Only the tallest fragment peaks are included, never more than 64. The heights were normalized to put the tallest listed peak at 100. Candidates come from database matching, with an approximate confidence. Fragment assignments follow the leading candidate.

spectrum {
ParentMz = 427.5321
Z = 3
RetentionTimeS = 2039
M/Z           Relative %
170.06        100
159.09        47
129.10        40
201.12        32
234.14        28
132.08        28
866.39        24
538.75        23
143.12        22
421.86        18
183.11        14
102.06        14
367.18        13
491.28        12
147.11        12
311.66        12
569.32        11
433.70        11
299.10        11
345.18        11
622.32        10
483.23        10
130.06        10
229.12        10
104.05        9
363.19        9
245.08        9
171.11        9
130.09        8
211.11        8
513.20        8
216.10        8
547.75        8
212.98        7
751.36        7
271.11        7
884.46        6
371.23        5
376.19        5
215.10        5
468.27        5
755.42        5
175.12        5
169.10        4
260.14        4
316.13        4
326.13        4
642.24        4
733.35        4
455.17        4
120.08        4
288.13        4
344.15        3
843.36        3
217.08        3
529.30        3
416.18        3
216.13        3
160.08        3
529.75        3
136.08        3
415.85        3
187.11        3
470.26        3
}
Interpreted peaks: y1 at 147.11, y2 at 234.14, y3 at 363.19, y4 at 491.28, y5 at 622.32, y5(2+) at 311.66, y6 at 751.36, y6(2+) at 376.19, y7 at 866.39, y7(2+) at 433.70, y8(2+) at 483.23, y9(2+) at 547.75, b2 at 316.13, y1-H2O at 129.10, y1-NH3 at 130.09, y2-H2O at 216.13, y3-H2O at 345.18, y6-H2O at 733.35, y6-H2O(2+) at 367.18, y9-H2O(2+) at 538.75, a2 at 288.13, precursor-NH3(3+) at 421.86, internal-VD-CO at 187.11, internal-EV-CO at 201.12, internal-EV-H2O at 211.11, internal-VD at 215.10, internal-ES at 217.08, internal-EV at 229.12, internal-DE at 245.08, internal-MK at 260.14, internal-EVD-H2O at 326.13, internal-EVD at 344.15, Imm-E at 102.06, Imm-M at 104.05, Imm-W at 159.09
Top hit: WEVDEMKESK [0.99]
Calculated monoisotopic mass: 1279.5755 Da | Precursor error: -0.8 ppm | Share of listed intensity explained: 59% | Bond coverage: 9 of 9 | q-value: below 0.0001 | Source protein: Calnexin (CANX, A7Z066) | Taxon: Bos taurus | Order not fixed by the main ion series: none
Likely interfering peptide: GIVEESVTGVHR [z=3] - b2 at 171.11, y1 at 175.12, y4 at 468.27, y5 at 569.32, y7 at 755.42, y8 at 884.46

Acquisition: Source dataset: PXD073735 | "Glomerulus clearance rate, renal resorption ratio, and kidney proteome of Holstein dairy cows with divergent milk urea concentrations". This one is from Bos taurus. Conditions of this sample: strain: German Holstein; material: kidney cortex and medulla; medium: total mixed ration, 15% crude protein. Peptides were produced with trypsin as the protease. Instrument used: Q Exactive HF.